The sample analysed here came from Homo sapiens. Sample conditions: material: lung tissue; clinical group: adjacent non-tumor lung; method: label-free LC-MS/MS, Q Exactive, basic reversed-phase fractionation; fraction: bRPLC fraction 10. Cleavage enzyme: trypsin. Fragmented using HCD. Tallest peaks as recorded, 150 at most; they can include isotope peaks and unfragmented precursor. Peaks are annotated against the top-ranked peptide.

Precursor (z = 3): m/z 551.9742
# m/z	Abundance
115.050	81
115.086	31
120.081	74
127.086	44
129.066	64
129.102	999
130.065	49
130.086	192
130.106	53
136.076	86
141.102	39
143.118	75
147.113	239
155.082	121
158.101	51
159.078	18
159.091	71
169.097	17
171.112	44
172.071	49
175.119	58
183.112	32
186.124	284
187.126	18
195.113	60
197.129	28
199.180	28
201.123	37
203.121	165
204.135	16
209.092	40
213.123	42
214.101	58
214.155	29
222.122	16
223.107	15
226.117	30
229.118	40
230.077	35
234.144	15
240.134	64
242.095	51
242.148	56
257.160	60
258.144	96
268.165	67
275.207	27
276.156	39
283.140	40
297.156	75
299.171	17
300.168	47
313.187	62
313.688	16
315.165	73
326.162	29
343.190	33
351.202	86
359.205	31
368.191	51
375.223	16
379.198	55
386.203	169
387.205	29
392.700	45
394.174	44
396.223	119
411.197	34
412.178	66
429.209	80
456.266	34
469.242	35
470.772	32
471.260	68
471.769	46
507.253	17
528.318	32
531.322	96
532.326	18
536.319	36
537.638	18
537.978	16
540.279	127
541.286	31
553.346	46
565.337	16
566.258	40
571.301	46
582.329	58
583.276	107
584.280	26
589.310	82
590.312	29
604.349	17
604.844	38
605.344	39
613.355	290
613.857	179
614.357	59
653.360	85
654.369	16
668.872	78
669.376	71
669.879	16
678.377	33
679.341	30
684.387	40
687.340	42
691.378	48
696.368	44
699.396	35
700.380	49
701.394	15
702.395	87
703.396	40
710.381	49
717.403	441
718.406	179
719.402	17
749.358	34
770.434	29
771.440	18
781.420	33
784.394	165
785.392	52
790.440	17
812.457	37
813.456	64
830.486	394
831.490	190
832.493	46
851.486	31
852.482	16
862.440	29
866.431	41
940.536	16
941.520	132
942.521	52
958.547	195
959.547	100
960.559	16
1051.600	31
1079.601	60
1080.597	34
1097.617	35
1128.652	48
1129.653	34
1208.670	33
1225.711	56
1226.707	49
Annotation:
- 147.113: y1
- 276.156: y2
- 375.223: y3
- 531.322: y4
- 717.403: y5
- 359.205: y5(2+)
- 830.486: y6
- 958.547: y7
- 536.319: y8(2+)
- 1128.652: y9
- 1225.711: y10
- 613.355: y10(2+)
- 770.434: y13(2+)
- 115.050: b1
- 172.071: b2
- 300.168: b3
- 429.209: b4
- 696.368: b7
- 129.102: y1-18
- 130.086: y1-17
- 258.144: y2-18
- 257.160: y4-18(2+)
- 699.396: y5-18
- 700.380: y5-17
- 813.456: y6-17
- 940.536: y7-18
- 941.520: y7-17
- 470.772: y7-18(2+)
- 471.260: y7-17(2+)
- 1208.670: y10-17
- 604.349: y10-18(2+)
- 604.844: y10-17(2+)
- 668.872: y11-18(2+)
- 283.140: b3-17
- 411.197: b4-18
- 412.178: b4-17
- 566.258: b6-17
- 679.341: b7-17
- 127.086: internal-PG-28
- 143.118: internal-GL-28
- 155.082: internal-PG
- 171.112: internal-GL
- 186.124: internal-GK
- 201.123: internal-VE-28
- 214.155: internal-LQ-28
- 229.118: internal-VE
- 242.148: internal-LQ
- 268.165: internal-PGL
- 297.156: internal-GKE-18
- 299.171: internal-GLQ
- 315.165: internal-GKE
- 343.190: internal-WR
- 396.223: internal-PGLQ
- 571.301: internal-WRVE
- 159.091: imm W
- 130.106: y1-18 13C
- 187.126: internal-GK 13C
- 532.326: y4 13C
- 605.344: y10-17(2+) 13C
- 613.857: y10(2+) 13C
- 614.357: y10(2+) 13C2
- 669.376: y11-18(2+) 13C
- 669.879: y11-18(2+) 13C2
- 718.406: y5 13C
- 831.490: y6 13C
- 832.493: y6 13C2
- 942.521: y7-17 13C
- 959.547: y7 13C
- 1129.653: y9 13C
- 1226.707: y10 13C
Sequence: (carb)-AGKEPGLQIWRVEK
Estimated confidence: almost certain
PTMs: carbamylation on the N-terminus
Molecular formula: C74H120N22O21
Share of listed intensity explained: 65%
Source protein: Gelsolin (GSN, P06396)
Residues: 62-75
Neutral mass: 1652.901 Da
Order taken from the database: none